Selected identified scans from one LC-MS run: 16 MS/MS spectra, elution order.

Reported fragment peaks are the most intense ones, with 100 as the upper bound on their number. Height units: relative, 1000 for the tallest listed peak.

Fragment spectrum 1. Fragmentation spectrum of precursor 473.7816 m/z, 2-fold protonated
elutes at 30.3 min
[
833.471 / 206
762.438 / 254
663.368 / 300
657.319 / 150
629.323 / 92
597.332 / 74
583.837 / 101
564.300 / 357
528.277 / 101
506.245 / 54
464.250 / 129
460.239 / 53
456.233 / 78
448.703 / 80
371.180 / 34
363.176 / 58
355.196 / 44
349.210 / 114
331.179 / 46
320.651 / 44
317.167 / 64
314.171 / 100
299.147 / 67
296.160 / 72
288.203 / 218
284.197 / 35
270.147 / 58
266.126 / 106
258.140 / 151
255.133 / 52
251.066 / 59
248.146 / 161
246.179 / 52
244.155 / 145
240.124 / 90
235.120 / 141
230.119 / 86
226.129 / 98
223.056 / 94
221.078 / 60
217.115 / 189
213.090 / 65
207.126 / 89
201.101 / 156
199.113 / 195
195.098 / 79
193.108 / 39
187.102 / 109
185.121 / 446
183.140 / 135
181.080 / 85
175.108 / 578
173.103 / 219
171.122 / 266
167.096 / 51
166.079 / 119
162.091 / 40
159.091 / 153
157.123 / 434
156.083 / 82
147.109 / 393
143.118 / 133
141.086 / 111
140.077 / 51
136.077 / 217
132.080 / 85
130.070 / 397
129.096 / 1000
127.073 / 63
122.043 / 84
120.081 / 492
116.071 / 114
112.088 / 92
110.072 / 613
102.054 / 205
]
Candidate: IAVVSQTTK [90%]
Ion assignments:
ion	m/z
b3	284.197
y3	349.210
y4-NH3	460.239
y5	564.300
y6	663.368
y7	762.438
y8	833.471

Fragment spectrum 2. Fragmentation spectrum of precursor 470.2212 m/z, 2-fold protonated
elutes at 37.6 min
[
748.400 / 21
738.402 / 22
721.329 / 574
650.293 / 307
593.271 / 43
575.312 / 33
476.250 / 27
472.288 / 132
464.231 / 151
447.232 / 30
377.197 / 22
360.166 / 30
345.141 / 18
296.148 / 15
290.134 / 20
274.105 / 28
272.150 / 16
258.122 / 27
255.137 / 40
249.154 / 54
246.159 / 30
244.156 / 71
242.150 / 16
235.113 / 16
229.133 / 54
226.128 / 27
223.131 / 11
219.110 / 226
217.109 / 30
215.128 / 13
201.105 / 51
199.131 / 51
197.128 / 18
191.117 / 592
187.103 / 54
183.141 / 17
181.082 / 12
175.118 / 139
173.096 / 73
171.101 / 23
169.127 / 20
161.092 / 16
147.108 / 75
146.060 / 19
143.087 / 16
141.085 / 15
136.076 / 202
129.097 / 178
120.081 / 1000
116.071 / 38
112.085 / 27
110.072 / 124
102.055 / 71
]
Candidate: AFAGESMAR [99%]
Ion assignments:
ion	m/z
immonium E	102.055
immonium F	120.081
y1	175.118
a2	191.117
b2-H2O	201.105
b2	219.110
y2-NH3	229.133
y2	246.159
internal GES	274.105
internal AGES	345.141
y3-NH3	360.166
y3	377.197
y4	464.231
y5	593.271
y6	650.293
y7	721.329

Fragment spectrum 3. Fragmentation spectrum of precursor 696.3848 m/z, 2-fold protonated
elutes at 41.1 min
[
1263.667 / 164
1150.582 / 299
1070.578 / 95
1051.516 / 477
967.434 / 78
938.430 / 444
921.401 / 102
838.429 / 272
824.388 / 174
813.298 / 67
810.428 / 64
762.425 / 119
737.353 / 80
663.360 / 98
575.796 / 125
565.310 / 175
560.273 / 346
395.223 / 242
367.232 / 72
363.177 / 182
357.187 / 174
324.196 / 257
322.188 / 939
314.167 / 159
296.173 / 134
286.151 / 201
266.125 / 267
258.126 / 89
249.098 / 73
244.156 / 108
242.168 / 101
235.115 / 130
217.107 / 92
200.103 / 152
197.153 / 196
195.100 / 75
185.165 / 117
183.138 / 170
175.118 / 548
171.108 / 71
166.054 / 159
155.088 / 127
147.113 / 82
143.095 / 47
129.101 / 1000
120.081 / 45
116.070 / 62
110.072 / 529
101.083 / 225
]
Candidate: KLVINSGDKDFR [99%]
Ion assignments:
ion	m/z
immonium F	120.081
y1	175.118
y2	322.188
y4	565.310
y10^2+	575.796
y6	737.353
b8-NH3	810.428
y7	824.388
y8-NH3	921.401
y8	938.430
y9	1051.516
b10	1070.578
y10	1150.582
y11	1263.667

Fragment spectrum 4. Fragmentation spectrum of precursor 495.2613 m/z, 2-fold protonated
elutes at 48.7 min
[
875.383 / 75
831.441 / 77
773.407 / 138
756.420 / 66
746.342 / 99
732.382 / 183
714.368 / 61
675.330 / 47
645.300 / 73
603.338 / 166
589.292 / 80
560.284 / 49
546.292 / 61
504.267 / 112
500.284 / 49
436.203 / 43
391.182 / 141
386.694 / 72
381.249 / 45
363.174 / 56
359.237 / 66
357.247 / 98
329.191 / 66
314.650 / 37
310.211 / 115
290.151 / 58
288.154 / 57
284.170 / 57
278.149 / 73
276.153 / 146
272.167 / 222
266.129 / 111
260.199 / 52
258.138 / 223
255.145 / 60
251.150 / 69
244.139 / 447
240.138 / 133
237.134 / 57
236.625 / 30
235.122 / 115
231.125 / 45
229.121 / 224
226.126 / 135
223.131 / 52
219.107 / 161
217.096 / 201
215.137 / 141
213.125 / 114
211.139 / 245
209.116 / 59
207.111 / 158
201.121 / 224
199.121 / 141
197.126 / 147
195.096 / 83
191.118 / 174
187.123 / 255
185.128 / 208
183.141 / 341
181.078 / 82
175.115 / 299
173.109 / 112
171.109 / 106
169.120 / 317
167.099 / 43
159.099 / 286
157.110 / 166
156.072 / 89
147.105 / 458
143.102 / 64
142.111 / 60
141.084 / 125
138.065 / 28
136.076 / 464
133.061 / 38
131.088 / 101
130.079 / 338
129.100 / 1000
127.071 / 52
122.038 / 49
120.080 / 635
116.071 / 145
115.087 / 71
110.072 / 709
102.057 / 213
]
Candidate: ASVEVLDEK [90%]
Ion assignments:
ion	m/z
b3-H2O	240.138
y2	276.153
y3	391.182
y4	504.267
y5	603.338
b7	714.368
y6	732.382
y7	831.441

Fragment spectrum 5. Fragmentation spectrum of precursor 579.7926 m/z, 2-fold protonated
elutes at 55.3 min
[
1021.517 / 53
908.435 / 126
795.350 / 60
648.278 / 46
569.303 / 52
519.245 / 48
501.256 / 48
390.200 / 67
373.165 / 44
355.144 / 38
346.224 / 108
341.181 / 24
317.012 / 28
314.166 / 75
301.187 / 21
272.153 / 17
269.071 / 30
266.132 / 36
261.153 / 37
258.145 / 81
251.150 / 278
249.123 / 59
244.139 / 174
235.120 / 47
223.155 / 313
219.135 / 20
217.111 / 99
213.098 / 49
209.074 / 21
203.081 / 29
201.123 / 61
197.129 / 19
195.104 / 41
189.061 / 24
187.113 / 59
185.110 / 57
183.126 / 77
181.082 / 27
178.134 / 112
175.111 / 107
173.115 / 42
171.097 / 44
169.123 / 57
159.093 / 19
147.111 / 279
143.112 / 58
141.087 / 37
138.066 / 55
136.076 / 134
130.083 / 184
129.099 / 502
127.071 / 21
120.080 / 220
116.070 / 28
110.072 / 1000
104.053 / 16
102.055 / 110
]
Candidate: HLLFEENEK [99%]
Ion assignments:
ion	m/z
immonium E	102.055
immonium H	110.072
immonium F	120.080
y1	147.111
a2	223.155
b2	251.150
y2-H2O	258.145
b3-H2O	346.224
y3-NH3	373.165
y3	390.200
y4	519.245
y5	648.278
y6	795.350
y7	908.435
y8	1021.517

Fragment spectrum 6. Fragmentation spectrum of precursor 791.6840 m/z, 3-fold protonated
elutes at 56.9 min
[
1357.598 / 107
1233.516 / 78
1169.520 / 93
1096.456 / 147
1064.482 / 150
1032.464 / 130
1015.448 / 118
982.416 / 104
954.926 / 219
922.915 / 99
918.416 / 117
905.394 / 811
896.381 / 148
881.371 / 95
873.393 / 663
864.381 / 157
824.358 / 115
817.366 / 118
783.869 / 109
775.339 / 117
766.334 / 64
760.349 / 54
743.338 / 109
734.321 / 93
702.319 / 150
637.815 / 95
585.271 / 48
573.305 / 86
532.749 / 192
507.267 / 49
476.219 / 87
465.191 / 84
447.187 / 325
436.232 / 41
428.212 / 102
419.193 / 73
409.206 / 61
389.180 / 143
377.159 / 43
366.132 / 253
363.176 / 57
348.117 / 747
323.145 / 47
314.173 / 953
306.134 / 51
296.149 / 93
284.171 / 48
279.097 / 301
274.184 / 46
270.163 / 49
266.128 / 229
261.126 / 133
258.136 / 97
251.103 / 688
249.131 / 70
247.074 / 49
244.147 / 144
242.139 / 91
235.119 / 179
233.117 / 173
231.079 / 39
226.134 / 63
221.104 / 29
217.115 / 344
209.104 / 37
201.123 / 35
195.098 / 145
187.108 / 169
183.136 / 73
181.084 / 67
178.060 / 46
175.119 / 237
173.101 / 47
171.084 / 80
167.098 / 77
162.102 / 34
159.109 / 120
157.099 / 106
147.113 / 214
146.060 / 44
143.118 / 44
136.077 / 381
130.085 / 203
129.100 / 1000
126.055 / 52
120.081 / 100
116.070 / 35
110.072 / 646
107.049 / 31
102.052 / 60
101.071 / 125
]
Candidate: DYSVVPYQSTHNTGGTTM(ox)GADR [90%]
Ion assignments:
ion	m/z
immonium Q	101.071
immonium H	110.072
immonium Y	136.077
y1	175.119
a2	251.103
b2	279.097
b3-H2O	348.117
b3	366.132
internal PYQ	389.180
b4-H2O	447.187
b4	465.191
y8-CH4SO	760.349
b14-H2O^2+	766.334
b14^2+	775.339
y8	824.358
y17-CH4SO^2+	873.393
y9	881.371
b17-NH3^2+	896.381
y17^2+	905.394
y18^2+	954.926
y10	982.416
y11-CH4SO	1032.464
y11	1096.456
y12-CH4SO	1169.520
y12	1233.516
y14-CH4SO	1357.598

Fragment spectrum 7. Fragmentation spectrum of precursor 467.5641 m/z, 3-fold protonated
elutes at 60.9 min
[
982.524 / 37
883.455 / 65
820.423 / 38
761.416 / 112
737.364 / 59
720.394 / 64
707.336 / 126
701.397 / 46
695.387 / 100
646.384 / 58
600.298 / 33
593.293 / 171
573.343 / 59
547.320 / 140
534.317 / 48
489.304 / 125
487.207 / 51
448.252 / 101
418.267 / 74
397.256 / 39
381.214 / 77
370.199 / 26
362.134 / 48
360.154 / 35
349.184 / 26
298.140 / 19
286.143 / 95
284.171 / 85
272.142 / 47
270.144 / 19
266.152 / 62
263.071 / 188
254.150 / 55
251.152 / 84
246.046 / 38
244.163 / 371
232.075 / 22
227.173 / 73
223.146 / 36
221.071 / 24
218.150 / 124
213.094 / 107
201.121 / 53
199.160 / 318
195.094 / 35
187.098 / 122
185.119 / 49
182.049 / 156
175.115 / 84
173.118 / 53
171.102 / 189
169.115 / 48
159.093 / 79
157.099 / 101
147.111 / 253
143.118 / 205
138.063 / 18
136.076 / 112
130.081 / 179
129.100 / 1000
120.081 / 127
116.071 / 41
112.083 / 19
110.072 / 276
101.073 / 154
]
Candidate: GVDM(ox)VYWHLHK [99%]
Ion assignments:
ion	m/z
immonium H	110.072
immonium Y	136.076
y1	147.111
b2	157.099
immonium W	159.093
y2	284.171
y3	397.256
y4	534.317
y5	720.394
y6	883.455
y7	982.524
Likely interfering peptide: GLDVVVSSR, 2+, precursor 466.26. Ions: y3 349.184, y4 448.252, y5 547.320, y6 646.384, y7 761.416

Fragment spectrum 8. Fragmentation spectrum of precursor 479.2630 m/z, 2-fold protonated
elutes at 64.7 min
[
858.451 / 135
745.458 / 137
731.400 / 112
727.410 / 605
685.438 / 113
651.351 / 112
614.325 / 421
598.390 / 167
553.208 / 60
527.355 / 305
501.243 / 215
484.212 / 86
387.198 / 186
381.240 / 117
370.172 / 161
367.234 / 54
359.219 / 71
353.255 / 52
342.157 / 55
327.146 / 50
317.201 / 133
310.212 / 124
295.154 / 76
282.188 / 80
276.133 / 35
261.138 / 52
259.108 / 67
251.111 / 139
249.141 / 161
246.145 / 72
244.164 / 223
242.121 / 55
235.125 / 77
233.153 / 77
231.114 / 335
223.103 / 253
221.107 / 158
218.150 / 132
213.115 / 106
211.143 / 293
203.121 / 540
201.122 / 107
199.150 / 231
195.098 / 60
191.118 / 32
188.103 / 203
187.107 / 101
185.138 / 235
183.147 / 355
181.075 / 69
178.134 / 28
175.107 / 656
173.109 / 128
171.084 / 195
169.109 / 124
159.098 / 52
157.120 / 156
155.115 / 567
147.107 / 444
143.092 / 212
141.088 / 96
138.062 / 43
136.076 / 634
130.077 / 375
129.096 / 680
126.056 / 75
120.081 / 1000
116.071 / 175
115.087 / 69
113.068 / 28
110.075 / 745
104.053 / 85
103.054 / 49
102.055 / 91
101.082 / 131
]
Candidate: VMLLNPDR [99%]
Ion assignments:
ion	m/z
immonium M	104.053
a2	203.121
b2	231.114
y4-H2O^2+	242.121
y3-NH3	370.172
y3	387.198
y4-NH3	484.212
y4	501.243
y5	614.325
b6-NH3	651.351
y6	727.410
y7	858.451

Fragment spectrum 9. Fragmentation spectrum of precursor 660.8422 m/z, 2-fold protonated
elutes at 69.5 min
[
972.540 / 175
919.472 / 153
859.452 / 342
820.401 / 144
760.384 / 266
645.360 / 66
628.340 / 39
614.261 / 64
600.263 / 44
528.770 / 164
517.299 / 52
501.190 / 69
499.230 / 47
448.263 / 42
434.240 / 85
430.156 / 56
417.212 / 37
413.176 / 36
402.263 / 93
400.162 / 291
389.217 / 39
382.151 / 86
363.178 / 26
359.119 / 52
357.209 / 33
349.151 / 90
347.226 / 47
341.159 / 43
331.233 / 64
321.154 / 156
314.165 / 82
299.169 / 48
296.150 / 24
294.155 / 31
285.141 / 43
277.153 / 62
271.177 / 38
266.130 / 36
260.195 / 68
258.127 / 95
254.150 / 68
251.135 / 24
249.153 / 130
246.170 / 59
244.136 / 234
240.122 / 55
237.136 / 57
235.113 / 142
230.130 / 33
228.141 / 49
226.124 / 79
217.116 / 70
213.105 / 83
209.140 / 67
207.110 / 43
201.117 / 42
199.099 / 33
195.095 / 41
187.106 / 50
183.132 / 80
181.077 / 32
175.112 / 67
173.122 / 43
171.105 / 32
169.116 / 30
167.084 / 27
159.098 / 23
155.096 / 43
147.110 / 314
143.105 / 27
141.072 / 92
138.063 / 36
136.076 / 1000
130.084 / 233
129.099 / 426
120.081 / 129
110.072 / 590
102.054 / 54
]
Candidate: GGAYLVDQDAALK [99%]
Ion assignments:
ion	m/z
y1-NH3	130.084
immonium Y	136.076
y2	260.195
a4	321.154
y3	331.233
b4	349.151
internal DQD	359.119
internal DQDA	430.156
y5	517.299
y6-NH3	628.340
y6	645.360
y7	760.384
y8	859.452
y9	972.540
Likely interfering peptide: DFHVDEQTTVK, 2+, precursor 659.82. Ions: y3 347.226, b3 400.162, b4 499.230, b5 614.261, y7 820.401, y8 919.472

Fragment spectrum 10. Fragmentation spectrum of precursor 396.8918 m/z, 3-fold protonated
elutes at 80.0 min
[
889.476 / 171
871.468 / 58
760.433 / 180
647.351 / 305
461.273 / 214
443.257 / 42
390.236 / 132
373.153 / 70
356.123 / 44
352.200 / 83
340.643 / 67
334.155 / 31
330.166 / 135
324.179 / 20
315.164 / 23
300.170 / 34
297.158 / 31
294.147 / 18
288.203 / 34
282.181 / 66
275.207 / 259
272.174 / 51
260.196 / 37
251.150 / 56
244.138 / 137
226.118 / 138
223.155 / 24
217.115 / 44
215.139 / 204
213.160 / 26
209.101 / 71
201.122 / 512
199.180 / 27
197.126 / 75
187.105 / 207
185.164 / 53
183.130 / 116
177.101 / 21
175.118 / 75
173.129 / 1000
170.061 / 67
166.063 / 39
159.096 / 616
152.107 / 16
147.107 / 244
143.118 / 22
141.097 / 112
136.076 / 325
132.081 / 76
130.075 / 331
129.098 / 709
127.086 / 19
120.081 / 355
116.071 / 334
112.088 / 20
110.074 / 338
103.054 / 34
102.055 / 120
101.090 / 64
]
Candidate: VSLEIWADKK [99%]
Ion assignments:
ion	m/z
immonium E	102.055
b2	187.105
y2	275.207
b3-H2O	282.181
y5^2+	324.179
y3	390.236
y4-H2O	443.257
y4	461.273
y5	647.351
y6	760.433
y7-H2O	871.468
y7	889.476

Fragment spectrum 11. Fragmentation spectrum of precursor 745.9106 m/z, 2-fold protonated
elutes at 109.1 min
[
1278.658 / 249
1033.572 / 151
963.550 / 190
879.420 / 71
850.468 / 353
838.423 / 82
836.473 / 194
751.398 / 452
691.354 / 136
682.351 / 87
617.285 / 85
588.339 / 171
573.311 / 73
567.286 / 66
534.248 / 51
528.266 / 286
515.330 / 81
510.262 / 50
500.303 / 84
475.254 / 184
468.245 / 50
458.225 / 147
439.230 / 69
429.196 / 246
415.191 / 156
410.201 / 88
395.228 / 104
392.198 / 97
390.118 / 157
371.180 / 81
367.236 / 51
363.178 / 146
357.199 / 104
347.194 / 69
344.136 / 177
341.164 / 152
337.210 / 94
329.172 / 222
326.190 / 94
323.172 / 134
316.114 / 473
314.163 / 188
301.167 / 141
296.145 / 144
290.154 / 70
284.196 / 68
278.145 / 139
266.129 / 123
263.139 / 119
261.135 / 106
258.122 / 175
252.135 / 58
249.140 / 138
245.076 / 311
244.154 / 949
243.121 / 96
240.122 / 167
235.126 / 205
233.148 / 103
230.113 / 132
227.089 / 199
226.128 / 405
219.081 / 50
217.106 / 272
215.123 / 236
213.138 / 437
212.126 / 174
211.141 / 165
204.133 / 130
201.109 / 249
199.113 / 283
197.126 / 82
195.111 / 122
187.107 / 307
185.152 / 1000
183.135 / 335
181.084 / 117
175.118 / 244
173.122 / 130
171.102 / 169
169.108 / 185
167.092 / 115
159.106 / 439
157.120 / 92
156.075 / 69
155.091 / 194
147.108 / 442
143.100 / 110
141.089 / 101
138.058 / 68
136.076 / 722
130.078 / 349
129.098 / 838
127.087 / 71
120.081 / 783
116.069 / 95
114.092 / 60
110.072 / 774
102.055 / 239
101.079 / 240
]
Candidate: IVDEALVYIQEAK [90%]
Ion assignments:
ion	m/z
immonium E	102.055
immonium Y	136.076
y3	347.194
y4-NH3	458.225
y4	475.254
b5-H2O	510.262
b5	528.266
y10-H2O^2+	573.311
y5	588.339
y6	751.398
y7	850.468
y8	963.550
y11	1278.658

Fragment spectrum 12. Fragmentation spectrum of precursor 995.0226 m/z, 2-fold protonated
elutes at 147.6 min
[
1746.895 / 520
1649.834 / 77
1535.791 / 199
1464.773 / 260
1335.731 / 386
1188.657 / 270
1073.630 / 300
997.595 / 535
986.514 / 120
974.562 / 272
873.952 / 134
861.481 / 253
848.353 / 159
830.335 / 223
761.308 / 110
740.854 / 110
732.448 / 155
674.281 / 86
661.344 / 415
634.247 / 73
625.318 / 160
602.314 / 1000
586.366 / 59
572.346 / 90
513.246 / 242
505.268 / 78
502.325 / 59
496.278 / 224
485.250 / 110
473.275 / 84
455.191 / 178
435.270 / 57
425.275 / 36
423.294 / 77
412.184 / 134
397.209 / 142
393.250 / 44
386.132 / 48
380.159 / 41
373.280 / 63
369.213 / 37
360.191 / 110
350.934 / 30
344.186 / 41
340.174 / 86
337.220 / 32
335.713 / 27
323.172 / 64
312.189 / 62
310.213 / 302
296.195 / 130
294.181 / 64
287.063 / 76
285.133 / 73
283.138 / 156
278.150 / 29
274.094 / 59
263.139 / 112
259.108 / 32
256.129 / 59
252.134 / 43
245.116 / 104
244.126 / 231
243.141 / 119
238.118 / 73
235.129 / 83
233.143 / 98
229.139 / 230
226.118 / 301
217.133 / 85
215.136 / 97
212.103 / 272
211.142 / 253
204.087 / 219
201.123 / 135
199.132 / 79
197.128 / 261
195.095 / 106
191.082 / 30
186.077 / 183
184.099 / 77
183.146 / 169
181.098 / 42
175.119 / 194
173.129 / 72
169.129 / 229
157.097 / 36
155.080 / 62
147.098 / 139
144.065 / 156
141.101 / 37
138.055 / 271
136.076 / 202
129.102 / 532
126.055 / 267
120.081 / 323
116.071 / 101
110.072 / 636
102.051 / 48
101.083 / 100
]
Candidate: KNPNAEFDVLSLPEFLR [99%]
Ion assignments:
ion	m/z
immonium F	120.081
y1	175.119
b2-NH3	226.118
b2	243.141
internal PNA	283.138
b3-NH3	323.172
y3	435.270
y7	861.481
y15^2+	873.952
y8	974.562
prec-NH3^2+	986.514
y9	1073.630
y10	1188.657
y11	1335.731
y12	1464.773
y13	1535.791
y14	1649.834
y15	1746.895

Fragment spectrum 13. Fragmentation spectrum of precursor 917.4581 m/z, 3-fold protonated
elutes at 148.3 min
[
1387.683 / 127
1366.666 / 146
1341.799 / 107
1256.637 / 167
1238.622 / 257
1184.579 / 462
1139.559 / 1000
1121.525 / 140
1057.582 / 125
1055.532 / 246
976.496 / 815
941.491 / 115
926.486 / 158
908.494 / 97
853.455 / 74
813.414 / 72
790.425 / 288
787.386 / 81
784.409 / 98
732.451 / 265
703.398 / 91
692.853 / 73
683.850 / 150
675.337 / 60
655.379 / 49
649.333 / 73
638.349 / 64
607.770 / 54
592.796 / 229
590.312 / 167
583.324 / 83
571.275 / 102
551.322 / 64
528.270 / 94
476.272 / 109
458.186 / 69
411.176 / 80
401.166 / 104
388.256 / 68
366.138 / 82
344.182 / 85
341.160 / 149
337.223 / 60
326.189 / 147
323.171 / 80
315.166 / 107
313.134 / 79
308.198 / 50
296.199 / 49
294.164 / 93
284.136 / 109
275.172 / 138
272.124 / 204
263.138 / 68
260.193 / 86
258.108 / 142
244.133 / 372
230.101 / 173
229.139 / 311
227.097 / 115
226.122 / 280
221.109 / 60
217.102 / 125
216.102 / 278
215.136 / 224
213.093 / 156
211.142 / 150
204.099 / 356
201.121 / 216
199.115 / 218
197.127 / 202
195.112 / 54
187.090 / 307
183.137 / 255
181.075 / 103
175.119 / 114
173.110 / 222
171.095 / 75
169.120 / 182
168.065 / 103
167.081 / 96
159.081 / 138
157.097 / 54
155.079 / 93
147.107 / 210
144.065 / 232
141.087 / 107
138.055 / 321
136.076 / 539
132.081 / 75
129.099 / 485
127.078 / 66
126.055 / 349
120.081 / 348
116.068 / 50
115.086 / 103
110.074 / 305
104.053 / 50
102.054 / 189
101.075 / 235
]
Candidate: DGVEGINKLEELSQVYGESLNDTLK [99%]
Ion assignments:
ion	m/z
immonium E	102.054
immonium Y	136.076
a3	244.133
y2	260.193
b3	272.124
internal SQV	315.166
b4	401.166
b5	458.186
y4	476.272
b10^2+	528.270
b6	571.275
y5	590.312
b11^2+	592.796
b12^2+	649.333
y12-NH3^2+	675.337
y12^2+	683.850
b13^2+	692.853
y6	703.398
y7	790.425
b8	813.414
b9-H2O	908.494
b9	926.486
y9	976.496
b10	1055.532
y10-H2O	1121.525
y10	1139.559
b11	1184.579
y11	1238.622
y12	1366.666
Likely interfering peptide: GEADAMSLDGGYLYIAGK, 2+, precursor 915.93. Ions: b3 258.108, y3 275.172, y4 388.256, y5 551.322, y13 1387.683

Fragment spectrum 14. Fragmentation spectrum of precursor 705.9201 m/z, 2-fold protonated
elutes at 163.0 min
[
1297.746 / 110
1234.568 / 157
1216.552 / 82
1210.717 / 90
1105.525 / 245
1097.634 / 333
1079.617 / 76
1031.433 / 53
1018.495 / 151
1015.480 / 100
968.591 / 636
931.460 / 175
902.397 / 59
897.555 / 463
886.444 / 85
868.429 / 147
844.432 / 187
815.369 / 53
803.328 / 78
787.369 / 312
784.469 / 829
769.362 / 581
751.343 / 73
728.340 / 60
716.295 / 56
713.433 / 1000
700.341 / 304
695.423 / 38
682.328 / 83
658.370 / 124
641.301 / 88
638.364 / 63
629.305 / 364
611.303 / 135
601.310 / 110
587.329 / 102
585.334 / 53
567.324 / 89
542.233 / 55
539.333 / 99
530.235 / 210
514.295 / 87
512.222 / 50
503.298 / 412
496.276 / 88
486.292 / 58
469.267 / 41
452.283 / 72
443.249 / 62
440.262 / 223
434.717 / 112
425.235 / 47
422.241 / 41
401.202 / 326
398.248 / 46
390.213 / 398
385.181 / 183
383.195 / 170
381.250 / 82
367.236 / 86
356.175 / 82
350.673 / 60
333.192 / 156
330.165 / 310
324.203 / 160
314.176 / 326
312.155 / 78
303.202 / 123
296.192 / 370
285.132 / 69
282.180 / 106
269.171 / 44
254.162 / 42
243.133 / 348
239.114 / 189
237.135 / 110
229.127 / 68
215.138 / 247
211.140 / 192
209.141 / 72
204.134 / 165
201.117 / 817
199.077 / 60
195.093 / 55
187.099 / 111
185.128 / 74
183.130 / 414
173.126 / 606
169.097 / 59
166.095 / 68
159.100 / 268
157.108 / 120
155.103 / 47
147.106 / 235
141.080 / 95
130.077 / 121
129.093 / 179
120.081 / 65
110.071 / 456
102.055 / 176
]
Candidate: ISLEAIAPILGWK [99%]
Ion assignments:
ion	m/z
immonium E	102.055
a2	173.126
internal IAP	282.180
internal SLE-H2O	312.155
internal SLE	330.165
y2	333.192
internal PILG	381.250
y3	390.213
internal SLEA	401.202
b4-H2O	425.235
b4	443.249
b5-H2O	496.276
y4	503.298
internal PILGW	567.324
y6	713.433
y7	784.469
y8	897.555
y9	968.591
y10-H2O	1079.617
y10	1097.634
y11	1210.717
y12	1297.746

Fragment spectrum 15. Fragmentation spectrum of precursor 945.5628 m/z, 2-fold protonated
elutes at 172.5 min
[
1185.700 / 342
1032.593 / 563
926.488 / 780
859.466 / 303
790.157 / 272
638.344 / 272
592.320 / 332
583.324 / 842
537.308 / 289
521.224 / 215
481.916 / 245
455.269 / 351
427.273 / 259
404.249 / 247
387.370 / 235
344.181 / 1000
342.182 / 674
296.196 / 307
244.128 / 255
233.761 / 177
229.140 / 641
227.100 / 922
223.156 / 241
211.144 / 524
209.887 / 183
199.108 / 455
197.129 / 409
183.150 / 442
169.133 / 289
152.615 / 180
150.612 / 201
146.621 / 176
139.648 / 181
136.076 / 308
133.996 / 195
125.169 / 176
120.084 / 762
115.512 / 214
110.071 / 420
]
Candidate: LPMIHLSQLVGLALGLSK [90%]
Ion assignments:
ion	m/z
immonium H	110.071
a2	183.150
b2	211.144
b3	342.182
y4	404.249
a4	427.273
b4	455.269
b5	592.320
y12	1185.700

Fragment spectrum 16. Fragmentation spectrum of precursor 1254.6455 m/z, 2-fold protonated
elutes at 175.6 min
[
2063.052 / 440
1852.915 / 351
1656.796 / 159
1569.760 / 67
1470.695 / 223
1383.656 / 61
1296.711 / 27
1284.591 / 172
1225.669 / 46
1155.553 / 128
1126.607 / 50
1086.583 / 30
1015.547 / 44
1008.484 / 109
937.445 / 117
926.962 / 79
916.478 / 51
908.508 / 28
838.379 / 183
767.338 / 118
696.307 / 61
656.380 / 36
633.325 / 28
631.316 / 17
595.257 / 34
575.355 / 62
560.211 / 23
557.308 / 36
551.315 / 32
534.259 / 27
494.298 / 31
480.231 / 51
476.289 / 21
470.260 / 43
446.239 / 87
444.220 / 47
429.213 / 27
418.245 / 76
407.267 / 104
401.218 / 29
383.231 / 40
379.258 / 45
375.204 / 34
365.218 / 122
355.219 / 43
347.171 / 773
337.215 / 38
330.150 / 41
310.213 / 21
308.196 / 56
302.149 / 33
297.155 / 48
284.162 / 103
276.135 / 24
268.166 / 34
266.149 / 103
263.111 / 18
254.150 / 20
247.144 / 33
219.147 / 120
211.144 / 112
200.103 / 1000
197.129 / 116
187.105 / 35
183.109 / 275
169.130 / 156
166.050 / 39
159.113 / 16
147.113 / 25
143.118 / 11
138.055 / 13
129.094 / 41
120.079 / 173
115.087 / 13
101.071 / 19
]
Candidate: AQFVPLPVSVSVEFAVAATDC(mmts)IAK [99%]
Ion assignments:
ion	m/z
immonium Q	101.071
immonium F	120.079
y1	147.113
internal VP	197.129
b2	200.103
internal PL	211.144
internal FV-CO	219.147
internal FV	247.144
internal PVS-H2O	266.149
internal QF	276.135
internal PVS	284.162
internal PLP	308.196
internal VPL	310.213
b3	347.171
internal QFV	375.204
internal PVSV	383.231
internal VPLP	407.267
a4	418.245
b4-NH3	429.213
b4	446.239
internal PVSVS	470.260
y4	480.231
internal PLPVS	494.298
y5	595.257
b6	656.380
y6	696.307
y7	767.338
y8	838.379
y18^2+	926.962
y9	937.445
y10	1008.484
y11	1155.553
y12	1284.591
y13	1383.656
y14	1470.695
y15	1569.760
y16	1656.796
y18	1852.915
y20	2063.052

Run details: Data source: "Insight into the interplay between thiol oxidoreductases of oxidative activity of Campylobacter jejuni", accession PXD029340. The origin of the sample is Campylobacter jejuni subsp. jejuni 81116. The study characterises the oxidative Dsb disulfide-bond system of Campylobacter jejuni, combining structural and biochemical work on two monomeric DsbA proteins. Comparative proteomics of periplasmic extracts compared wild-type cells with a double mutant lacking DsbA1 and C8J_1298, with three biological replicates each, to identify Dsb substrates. Periplasmic extracts (TSE osmotic shock), TCA precipitation, TCEP reduction, MMTS blocking, trypsin digestion, Oasis SPE; nanoAcquity UPLC BEH C18 (160 min ACN gradient) coupled to Q Exactive; pooled samples also measured in three m/z ranges. The sample: strain: 81116; genome: CP000814; material: cells; extract: periplasmic proteins (osmotic shock, TCA precipitation); medium: BHI with 5% fetal bovine serum; time: 16-18 h; setting: microaerobic, 37 °C. The protein sample was treated with trypsin for digestion. Measurements were performed with Q Exactive as the instrument.